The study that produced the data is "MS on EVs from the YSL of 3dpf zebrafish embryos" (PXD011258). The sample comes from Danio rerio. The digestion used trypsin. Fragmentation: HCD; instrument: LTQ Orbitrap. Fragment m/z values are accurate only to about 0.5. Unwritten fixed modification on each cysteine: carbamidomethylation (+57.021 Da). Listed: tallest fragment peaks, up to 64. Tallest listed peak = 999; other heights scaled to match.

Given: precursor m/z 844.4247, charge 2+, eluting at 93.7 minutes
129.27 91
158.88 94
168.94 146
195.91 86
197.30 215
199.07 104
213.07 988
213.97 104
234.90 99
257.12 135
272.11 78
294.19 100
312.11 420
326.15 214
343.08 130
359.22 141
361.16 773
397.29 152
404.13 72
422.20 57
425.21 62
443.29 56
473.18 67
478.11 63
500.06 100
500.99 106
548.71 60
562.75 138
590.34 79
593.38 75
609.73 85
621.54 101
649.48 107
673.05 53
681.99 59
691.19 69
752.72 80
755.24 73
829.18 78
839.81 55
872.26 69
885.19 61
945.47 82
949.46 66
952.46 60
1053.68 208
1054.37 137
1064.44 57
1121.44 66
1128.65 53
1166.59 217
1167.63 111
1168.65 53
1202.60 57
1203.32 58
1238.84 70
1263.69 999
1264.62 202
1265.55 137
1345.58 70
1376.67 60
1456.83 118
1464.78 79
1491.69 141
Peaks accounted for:
ion	m/z
y2	361.16
y5	691.19
y7	952.46
y8	1053.68
y9	1166.59
y10	1263.69
y11	1376.67
y12	1491.69
b2	197.30
b3	312.11
b4	425.21
y2-H2O	343.08
b3-H2O	294.19
a2	168.94
a4	397.29
imm W	158.88
y9 isotope	1167.63
y10 isotope	1264.62
Proposed peptide: VPDLPITNFSQDWR (confidence 99%)
Calculated mass: 1686.8366 Da; Precursor mass error: -1.0 ppm; Backbone bonds with an ion: 8 of 13; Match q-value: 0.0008; Observed mass: 1686.835 Da; Residues the ladder does not order: V1-P2, N8-F9, S10-D12, W13-R14